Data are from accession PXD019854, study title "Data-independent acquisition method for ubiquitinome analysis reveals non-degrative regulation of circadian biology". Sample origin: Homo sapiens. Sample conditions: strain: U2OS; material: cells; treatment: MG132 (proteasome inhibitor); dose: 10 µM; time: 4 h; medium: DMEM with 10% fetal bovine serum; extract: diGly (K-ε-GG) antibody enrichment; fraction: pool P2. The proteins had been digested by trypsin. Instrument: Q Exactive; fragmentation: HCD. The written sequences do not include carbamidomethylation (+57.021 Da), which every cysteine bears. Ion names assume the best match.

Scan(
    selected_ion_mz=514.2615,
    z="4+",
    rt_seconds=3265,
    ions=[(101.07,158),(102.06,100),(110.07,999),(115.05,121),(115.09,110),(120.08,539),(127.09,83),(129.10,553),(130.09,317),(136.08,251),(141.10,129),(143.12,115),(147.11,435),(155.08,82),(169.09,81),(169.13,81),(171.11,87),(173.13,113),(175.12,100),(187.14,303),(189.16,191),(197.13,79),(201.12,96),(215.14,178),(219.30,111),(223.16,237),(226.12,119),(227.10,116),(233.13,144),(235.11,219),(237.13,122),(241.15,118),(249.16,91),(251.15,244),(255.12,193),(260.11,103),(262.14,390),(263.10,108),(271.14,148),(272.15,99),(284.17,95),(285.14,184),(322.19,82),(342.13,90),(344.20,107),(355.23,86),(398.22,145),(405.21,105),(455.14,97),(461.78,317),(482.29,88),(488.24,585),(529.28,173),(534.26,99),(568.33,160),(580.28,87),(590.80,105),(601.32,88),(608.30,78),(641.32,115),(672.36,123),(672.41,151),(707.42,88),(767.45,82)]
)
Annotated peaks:
110.07,immonium H
488.24,y_4
129.10,y_1-18
120.08,immonium F
147.11,y_1
262.14,y_2
130.09,y_1-17
529.28,b_4
101.07,immonium Q
672.36,y_6
641.32,y_11(2+)
344.20,b_2
405.21,y_7(2+)
590.80,y_10(2+)
102.06,immonium E
534.26,y_9(2+)
342.13,int. PED
601.32,y_5
322.19,int. HAL
Suggested sequence: TK(gg)QGPFTLEEHALPEDK
Match probability: 99%
Mods: a diglycine remnant of ubiquitin on K2
Elemental formula: C90H140N24O31
Precursor mass error: +2.6 ppm
Share of listed intensity explained: 46%
Protein's organism: Homo sapiens
Order not shown by the fragments: T1-K2, Q3-G4, P5-F6, P14-E15